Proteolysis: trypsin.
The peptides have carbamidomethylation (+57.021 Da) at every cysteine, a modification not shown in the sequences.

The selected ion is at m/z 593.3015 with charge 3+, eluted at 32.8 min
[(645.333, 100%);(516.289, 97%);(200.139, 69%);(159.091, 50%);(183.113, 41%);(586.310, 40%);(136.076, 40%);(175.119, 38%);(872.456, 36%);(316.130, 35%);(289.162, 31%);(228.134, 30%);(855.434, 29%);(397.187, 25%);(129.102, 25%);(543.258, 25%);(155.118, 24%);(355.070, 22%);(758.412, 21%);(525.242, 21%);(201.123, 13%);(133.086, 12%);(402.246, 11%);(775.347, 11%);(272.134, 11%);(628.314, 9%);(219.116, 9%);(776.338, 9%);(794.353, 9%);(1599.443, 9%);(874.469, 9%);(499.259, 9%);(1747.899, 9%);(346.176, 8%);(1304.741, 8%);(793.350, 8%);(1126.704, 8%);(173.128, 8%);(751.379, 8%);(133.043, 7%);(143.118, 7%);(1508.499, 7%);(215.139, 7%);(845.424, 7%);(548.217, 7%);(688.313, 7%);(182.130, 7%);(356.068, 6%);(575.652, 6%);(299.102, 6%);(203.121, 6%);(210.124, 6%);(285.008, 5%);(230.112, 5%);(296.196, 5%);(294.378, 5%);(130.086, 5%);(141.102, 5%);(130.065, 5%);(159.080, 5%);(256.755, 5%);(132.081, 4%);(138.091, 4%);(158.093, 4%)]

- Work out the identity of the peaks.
  175.12 y1
289.16 y2
402.25 y3
516.29 y4
645.33 y5
758.41 y6
872.46 y7
228.13 b2
543.26 b4
793.35 b6
158.09 y1-NH3
272.13 y2-NH3
499.26 y4-NH3
855.43 y7-NH3
210.12 b2-H2O
397.19 b3-NH3
525.24 b4-H2O
688.31 b5-H2O
775.35 b6-H2O
200.14 a2
173.13 internal SL-CO
183.11 internal SL-H2O
201.12 internal SL
316.13 internal WE
136.08 Imm-Y
159.09 Imm-W
776.34 b6-H2O isotope

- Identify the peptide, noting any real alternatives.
  QVWEYSLNLENLNR - 99%

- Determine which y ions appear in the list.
  y1, y2, y3, y4, y5, y6 and y7.

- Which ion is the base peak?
  The signal at m/z 645.333 is annotated y5: the last 5 residues (ENLNR), charge 1+.

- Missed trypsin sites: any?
  Missed cleavages: none.

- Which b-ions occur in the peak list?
  b2, b4 and b6.